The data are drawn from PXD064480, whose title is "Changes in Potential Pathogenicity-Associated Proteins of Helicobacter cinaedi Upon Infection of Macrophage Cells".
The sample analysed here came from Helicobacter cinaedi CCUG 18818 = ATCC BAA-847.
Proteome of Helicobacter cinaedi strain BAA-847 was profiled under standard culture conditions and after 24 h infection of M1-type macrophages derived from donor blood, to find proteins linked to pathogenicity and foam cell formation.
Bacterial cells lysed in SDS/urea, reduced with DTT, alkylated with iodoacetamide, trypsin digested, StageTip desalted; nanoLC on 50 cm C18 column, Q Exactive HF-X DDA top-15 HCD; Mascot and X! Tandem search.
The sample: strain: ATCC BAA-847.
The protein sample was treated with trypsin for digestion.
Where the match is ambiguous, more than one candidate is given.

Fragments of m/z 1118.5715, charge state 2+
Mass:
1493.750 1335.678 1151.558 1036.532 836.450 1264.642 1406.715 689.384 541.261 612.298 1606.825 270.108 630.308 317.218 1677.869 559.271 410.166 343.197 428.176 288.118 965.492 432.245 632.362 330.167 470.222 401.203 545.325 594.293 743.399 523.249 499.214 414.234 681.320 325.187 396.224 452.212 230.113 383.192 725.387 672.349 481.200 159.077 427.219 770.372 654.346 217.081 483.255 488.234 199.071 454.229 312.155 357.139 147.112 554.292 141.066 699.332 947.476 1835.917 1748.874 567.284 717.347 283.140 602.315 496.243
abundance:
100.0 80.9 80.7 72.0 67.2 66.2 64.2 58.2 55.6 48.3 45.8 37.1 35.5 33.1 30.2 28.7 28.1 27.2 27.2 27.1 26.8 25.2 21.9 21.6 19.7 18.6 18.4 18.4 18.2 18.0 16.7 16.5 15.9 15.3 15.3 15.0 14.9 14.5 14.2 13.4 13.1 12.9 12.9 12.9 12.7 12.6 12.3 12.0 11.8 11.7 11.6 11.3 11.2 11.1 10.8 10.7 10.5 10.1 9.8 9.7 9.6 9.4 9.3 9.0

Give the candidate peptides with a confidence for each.
ASELSAALSAAIDAEFGSLDGLK
Chance of being right: 0.99

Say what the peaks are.
147.11 (y1); 317.22 (y3); 432.25 (y4); 545.33 (y5); 632.36 (y6); 689.38 (y7); 836.45 (y8); 965.49 (y9); 1036.53 (y10); 1151.56 (y11); 1264.64 (y12); 1335.68 (y13); 1406.72 (y14); 1493.75 (y15); 1606.83 (y16); 1677.87 (y17); 159.08 (b2); 288.12 (b3); 401.20 (b4); 488.23 (b5); 559.27 (b6); 630.31 (b7); 743.40 (b8); 414.23 (y4-H2O); 672.35 (y7-NH3); 947.48 (y9-H2O); 141.07 (b2-H2O); 270.11 (b3-H2O); 383.19 (b4-H2O); 470.22 (b5-H2O); 541.26 (b6-H2O); 612.30 (b7-H2O); 725.39 (b8-H2O); 602.32 (a7); 199.07 (int. SE-H2O); 217.08 (int. SE); 230.11 (int. SAA); 312.16 (int. SEL-H2O); 330.17 (int. SEL); 343.20 (int. LSAA)

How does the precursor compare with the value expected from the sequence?
m/z (calc) = 1118.5708; error = +0.6 ppm.